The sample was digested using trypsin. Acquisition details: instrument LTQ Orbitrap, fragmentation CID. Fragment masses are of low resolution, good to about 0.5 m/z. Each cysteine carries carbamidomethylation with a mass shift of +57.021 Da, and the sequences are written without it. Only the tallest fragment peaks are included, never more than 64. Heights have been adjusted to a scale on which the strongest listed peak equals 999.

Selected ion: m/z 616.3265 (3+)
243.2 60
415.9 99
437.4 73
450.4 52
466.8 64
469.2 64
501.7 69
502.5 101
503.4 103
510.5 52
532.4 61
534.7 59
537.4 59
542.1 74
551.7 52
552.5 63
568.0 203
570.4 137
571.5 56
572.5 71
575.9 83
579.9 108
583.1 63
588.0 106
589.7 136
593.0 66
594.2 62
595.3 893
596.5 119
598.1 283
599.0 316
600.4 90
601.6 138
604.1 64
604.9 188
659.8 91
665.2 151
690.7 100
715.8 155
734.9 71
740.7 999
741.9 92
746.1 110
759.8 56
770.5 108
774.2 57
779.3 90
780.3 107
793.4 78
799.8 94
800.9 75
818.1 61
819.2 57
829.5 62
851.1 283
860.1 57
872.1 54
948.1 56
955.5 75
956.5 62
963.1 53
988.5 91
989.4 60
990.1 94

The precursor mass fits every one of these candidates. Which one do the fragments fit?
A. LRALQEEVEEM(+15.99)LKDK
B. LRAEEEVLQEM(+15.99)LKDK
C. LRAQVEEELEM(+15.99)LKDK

Answer: C (LRAQVEEELEM(+15.99)LKDK).

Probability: 0.99
Fragment matches: 503.4 (y4), 779.3 (y6), 575.9 (y9^2+), 955.5 (b8), 599.0 (b10^2+), 793.4 (b13^2+), 851.1 (b14^2+)